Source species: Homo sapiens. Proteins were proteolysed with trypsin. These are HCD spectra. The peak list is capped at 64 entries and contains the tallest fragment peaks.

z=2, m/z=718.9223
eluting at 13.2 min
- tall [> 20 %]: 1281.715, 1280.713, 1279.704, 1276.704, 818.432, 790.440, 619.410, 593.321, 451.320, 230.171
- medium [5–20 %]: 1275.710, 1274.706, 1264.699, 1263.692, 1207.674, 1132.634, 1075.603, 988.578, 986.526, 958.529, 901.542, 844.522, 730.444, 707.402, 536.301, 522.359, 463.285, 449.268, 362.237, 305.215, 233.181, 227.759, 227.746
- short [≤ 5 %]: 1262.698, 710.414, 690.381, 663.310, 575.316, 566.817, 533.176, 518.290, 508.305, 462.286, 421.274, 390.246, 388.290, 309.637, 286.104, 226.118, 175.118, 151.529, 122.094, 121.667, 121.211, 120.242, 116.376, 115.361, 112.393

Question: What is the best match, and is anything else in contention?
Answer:
  (tmtpro)-GSSGPQPAK(tmtpro) (confidence 99%)

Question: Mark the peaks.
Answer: 226.118 = int. PQ, 305.215 = tag ion, 362.237 = b1, 421.274 = a2, 449.268 = b2, 451.320 = y1, 508.305 = a3, 518.290 = b3-H2O, 522.359 = y2, 536.301 = b3, 575.316 = b4-H2O, 593.321 = b4, 619.410 = y3, 690.381 = b5, 710.414 = precursor-NH3++, 730.444 = y4-NH3, 790.440 = a6, 818.432 = b6, 844.522 = y5, 901.542 = y6, 958.529 = a8, 986.526 = b8, 988.578 = y7, 1075.603 = y8

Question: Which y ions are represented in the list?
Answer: y1, y2, y3, y5, y6, y7 and y8.

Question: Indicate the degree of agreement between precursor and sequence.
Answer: Error in ppm: +1.4 (calculated m/z 718.9213).

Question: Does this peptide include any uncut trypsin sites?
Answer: None present.

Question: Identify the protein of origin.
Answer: MICAL-like protein 1 (MICALL1, Q8N3F8), residues 587 to 595.